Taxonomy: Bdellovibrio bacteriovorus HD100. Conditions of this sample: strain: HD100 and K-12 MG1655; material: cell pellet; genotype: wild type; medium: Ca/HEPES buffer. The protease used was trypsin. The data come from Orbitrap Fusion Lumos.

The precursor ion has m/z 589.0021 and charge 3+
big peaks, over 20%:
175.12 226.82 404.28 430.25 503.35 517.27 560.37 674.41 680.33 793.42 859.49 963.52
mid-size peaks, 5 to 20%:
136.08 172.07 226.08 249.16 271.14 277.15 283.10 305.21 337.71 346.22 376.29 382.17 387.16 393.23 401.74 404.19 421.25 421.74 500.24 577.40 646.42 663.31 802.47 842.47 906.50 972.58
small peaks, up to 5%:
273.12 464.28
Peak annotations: y1 +R 175.12, y3 +ND 404.19, y4 +L 517.27, y5 +Y 680.33, y6 +I 793.42, y7 +I 906.50, y8 +G 963.52, b1 +(tmtpro)-V 404.28, b2 +V 503.35, b3 +G 560.37, b4 +N 674.41, b5 +Q 802.47, b6 +G 859.49, b7 +I 972.58, y2-NH3 273.12, y3-NH3 387.16, y4-NH3 500.24, y5-NH3 663.31, b6-NH3 842.47, a1 376.29, a4 646.42, int GN 172.07, int IY-CO 249.16, int VGN 271.14, int IY 277.15, Imm-Y 136.08, intact tag 305.21
Peptide candidates:
1. (tmtpro)-VVGNQGIIYLNDR (99%)
Monoisotopic mass: 1763.9855 Da | Precursor error: -0.6 ppm | Intensity explained: 82% | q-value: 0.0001 | Protein's organism: Bdellovibrio bacteriovorus | Stretches of unproven order: N11-D12